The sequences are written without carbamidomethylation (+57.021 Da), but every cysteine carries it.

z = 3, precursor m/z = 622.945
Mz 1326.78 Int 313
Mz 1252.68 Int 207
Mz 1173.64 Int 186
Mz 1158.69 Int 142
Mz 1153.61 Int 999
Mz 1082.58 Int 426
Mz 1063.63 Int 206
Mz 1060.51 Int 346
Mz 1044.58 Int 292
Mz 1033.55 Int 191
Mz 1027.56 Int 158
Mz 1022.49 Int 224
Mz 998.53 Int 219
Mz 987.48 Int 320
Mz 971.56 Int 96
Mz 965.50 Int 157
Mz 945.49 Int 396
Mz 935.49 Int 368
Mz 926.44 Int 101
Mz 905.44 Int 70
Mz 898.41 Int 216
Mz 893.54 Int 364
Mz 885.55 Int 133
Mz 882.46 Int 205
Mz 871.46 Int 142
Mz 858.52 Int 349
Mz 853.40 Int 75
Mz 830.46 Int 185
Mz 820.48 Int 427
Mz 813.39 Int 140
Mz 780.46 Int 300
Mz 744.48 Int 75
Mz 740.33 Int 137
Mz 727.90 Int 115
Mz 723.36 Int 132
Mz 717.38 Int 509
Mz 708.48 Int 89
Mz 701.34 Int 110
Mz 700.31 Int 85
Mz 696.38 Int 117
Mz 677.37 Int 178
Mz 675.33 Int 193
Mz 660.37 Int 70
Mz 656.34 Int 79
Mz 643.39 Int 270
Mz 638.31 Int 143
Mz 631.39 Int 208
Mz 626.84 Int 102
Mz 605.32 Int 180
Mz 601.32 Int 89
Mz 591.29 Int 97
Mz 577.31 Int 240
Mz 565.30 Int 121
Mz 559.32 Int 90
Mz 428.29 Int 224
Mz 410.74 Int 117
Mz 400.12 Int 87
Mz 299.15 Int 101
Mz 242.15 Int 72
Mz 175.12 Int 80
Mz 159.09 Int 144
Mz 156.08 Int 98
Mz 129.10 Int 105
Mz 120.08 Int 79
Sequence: SAENSGEYM(+15.99)WHMPLAK
How sure: fairly high
Runners-up: none
Elemental formula: C81H119N21O26S2
Bond coverage: 4 of 15
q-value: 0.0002
Peak annotations: y1-H2O at 129.10; y4 at 428.29; y5 at 559.32; y6 at 696.38; y7 at 882.46; y8-CH4SO at 965.50

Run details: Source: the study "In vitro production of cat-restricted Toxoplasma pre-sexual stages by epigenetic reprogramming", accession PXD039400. Organisms in this study: Homo sapiens and Toxoplasma gondii RH. The digesting enzyme was trypsin. The spectra were recorded on Q Exactive HF.